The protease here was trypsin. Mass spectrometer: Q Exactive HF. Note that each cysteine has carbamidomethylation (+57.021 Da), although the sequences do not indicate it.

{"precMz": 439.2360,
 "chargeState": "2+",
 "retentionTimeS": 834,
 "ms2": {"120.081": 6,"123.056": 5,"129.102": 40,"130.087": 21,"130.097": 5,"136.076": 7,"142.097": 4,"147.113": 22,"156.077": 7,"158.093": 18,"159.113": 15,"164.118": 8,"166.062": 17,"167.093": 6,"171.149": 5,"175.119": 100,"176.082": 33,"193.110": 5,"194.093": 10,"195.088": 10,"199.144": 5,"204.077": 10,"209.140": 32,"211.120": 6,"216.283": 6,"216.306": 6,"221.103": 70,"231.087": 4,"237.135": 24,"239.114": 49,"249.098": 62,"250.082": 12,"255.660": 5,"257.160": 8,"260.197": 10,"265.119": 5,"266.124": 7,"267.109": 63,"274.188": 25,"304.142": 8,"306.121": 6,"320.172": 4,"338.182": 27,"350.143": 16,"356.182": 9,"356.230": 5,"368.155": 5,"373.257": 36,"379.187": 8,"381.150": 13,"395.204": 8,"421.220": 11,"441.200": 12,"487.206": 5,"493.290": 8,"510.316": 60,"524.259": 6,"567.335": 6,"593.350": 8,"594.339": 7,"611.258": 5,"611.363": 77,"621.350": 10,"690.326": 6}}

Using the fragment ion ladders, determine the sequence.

A neutral mass of 876.457 Da follows from the precursor at m/z 439.2360 with charge 2+.

For the y series, read from the C-terminus and start from water plus a proton (19.018):
y1 175.119: +156.101 = R
y2 274.188: +99.069 = V
y3 373.257: +99.069 = V
y4 510.316: +137.059 = H
y5 611.363: +101.047 = T
From the last y ion to the intact peptide (MH+): 266.10 = possibly E + H (order not shown)

b series, reading in from the N-terminus, initial value a proton (1.007):
b2 267.109: +266.102 = possibly E + H (order not shown)
b3 368.155: +101.046 = T

The steps fix (266.102 Da)THVVR, where a mass stands for residues that they leave open.

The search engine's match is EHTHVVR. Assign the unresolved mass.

EH accounts for the 266.102 gap (calc. 266.102).
Whole peptide: calculated 876.457 Da, measured 876.457.

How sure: 0.99
Ions assigned: 158.09 [y1-NH3] | 171.15 [internal VV-CO] | 175.12 [y1] | 199.14 [internal VV] | 209.14 [internal HV-CO] | 237.14 [internal HV] | 239.11 [a2] | 249.10 [b2-H2O] | 255.66 [y4 2+] | 257.16 [y2-NH3] | 267.11 [b2] | 274.19 [y2] | 320.17 [internal THV-H2O] | 338.18 [internal THV] | 350.14 [b3-H2O] | 356.23 [y3-NH3] | 368.16 [b3] | 373.26 [y3] | 487.21 [b4-H2O] | 493.29 [y4-NH3] | 510.32 [y4] | 593.35 [y5-H2O] | 594.34 [y5-NH3] | 611.36 [y5]